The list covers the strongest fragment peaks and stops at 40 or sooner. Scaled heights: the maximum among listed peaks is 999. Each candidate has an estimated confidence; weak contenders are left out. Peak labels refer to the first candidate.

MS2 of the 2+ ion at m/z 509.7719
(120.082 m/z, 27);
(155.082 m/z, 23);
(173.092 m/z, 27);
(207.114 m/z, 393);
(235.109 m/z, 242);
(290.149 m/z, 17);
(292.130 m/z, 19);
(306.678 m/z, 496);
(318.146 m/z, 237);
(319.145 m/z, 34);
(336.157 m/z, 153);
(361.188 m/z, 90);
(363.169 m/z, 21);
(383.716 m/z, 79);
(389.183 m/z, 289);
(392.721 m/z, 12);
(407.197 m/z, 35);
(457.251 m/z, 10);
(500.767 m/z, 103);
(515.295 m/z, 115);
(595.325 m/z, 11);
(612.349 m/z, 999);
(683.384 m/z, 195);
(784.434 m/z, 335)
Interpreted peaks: immonium F = 120.082, int TA-H2O = 155.082, int TA = 173.092, a2 = 207.114, b2 = 235.109, y6^2 = 306.678, b3-H2O = 318.146, b3 = 336.157, y8-H2O^2 = 383.716, b4-H2O = 389.183, y8^2 = 392.721, b4 = 407.197, y9-H2O^2 = 457.251, p-H2O^2 = 500.767, y5 = 515.295, y6-NH3 = 595.325, y6 = 612.349, y7 = 683.384, y8 = 784.434
Peptide candidates:
  SFTAPPVSGR | 0.90
Monoisotopic mass: 1017.5243 Da
Precursor error: +4.8 ppm
Explained intensity: 95%
Cleavages seen: 4 of 9
Source protein: Coiled-coil domain-containing protein 120 (CCDC120, Q96HB5)
Taxon: Homo sapiens
Order not fixed by the main ion series: S1-F2, P6-R10

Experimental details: Source species: Homo sapiens. The enzyme used for digestion was trypsin. Fragmentation technique: HCD.